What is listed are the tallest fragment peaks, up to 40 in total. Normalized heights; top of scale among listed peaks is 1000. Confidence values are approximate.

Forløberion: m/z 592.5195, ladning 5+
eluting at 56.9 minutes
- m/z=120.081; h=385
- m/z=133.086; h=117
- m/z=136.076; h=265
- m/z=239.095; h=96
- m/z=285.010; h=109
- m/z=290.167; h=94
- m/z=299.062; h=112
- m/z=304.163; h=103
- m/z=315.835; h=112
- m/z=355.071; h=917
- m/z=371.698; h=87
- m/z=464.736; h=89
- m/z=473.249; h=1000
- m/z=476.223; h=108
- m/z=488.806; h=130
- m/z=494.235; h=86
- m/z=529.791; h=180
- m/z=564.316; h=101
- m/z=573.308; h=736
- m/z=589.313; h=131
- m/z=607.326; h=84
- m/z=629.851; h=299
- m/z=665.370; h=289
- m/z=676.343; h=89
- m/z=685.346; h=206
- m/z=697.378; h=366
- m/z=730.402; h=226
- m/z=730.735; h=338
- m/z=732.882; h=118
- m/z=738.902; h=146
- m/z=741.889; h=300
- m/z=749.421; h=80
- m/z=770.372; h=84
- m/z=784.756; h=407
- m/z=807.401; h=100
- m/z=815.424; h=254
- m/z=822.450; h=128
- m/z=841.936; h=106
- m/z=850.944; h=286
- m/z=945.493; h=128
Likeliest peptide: PASHTLYVGARDTIFALSLPFSGERPR, 90%
Modified residues: none | Calculated mass: 2957.5512 Da | Precursor mass error: +3.4 ppm | Intensity explained: 79% | Bond coverage: 12 of 26 | Source protein: Semaphorin-4F (SEMA4F, O95754) | Precursor neutral mass: 2957.561 Da | Order not shown by the fragments: P1-T5, G9-D12, P20-R27
Annotation:
473.249 y8 2+
573.308 y10 2+
784.756 y21 3+
120.081 imm(F)
697.378 y19 3+
730.735 y20 3+ iso1
741.889 b14 2+
629.851 y11 2+
665.370 y12 2+
850.944 b16 2+
136.076 imm(Y)
815.424 b15 2+
730.402 y20 3+
685.346 b13 2+
529.791 y9 2+
738.902 y13 2+
589.313 b6-H2O
945.493 y8
822.450 y22 3+
732.882 b14-H2O 2+
315.835 y8 3+
476.223 b5-H2O
841.936 b16-H2O 2+
304.163 b6 2+
564.316 y15 3+
676.343 b13-H2O 2+
464.736 y8-NH3 2+
494.235 b5
607.326 b6

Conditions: Sample species: Homo sapiens. The method of fragmentation was HCD.